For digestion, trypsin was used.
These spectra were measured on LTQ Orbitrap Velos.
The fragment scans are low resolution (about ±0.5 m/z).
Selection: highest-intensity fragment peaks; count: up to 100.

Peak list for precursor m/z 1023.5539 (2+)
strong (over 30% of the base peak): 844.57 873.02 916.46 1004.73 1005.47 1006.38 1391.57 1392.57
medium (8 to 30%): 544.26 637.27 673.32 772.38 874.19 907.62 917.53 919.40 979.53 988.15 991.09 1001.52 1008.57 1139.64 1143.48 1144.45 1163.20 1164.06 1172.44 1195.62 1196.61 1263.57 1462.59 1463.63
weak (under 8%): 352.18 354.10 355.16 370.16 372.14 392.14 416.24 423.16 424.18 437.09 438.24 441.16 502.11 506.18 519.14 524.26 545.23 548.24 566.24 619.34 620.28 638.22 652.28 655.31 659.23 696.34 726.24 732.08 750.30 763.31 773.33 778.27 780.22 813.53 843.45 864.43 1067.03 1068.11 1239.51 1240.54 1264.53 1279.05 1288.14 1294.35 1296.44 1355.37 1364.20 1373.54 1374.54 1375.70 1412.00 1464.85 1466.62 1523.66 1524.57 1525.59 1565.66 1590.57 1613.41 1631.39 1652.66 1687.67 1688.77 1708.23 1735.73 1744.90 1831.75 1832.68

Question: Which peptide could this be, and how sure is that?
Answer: TISGPQAPVFEFVEQLRK (very strong)

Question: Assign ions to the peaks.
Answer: 1391.57 = y11+, 916.46 = y16++, 1392.57 = y11+ 13C, 873.02 = y15++, 844.57 = y14++, 1195.62 = y9+, 1462.59 = y12+, 907.62 = y16-H2O++, 919.40 = y7+, 637.27 = b7-H2O+, 1463.63 = y12+ 13C, 673.32 = y5+, 1196.61 = y9+ 13C, 772.38 = y6+, 544.26 = y4+, 773.33 = y6+ 13C, 566.24 = b6-H2O+, 696.34 = y11++, 1687.67 = y14+, 416.24 = y3+, 1688.77 = y14+ 13C

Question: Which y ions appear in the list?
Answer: y3, y4, y5, y6, y7, y9, y11, y12, y14, y15 and y16.

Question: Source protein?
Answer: Fatty acid synthase (FASN, P49327), residues 650 to 667.

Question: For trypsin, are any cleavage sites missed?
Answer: Cleavage was missed after R17, for a total of 1.

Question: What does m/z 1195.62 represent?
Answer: mz=1195.62; ion=y9+; description=the last 9 residues (FEFVEQLRK), charge 1+